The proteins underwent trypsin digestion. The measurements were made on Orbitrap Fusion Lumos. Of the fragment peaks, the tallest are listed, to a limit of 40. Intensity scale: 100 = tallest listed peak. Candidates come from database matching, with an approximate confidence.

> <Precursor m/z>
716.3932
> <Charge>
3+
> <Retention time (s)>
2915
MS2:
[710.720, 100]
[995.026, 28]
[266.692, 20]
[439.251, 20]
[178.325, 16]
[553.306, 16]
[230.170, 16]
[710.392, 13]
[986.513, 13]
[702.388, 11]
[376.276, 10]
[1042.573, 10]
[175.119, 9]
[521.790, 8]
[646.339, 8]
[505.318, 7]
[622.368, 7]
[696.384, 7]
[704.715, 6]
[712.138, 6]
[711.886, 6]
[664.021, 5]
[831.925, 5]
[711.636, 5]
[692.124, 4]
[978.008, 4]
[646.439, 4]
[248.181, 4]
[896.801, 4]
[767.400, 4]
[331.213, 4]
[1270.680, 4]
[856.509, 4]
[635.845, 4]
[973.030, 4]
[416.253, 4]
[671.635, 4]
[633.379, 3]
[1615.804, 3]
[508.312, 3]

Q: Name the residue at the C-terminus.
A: R, that is, arginine.

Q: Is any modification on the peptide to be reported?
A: Yes, modified as follows: a TMT 6/10/11-plex tag on the N-terminus, deamidation on Q12 and a TMT 6/10/11-plex tag on K13.

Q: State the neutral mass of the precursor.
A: 2146.158 Da [(m/z − 1.00728) × 3].

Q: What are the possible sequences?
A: [+229.1629]-VRELEGEVESEQ[+0.9840]K[+229.1629]R
P(correct): 98%

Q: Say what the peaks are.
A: y1 (175.119), whole tag (230.170), y2(2+) (266.692), y3(2+) (331.213), y5(2+) (439.251), b7(2+) (521.790), y7(2+) (553.306), b9(2+) (635.845), y9(2+) (646.339), precursor-H2O(3+) (710.392), precursor-NH3(3+) (710.720), y11(2+) (767.400), y12(2+) (831.925), b5 (856.509), b7 (1042.573), b9 (1270.680), b12 (1615.804)

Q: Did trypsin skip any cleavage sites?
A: The missed-cleavage count is 2, with no cut after R2 and K13.

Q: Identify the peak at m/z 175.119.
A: m/z 175.119 is due to y1, that is, the last residue (R), charge 1+.

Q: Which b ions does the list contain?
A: b5, b7, b9 and b12.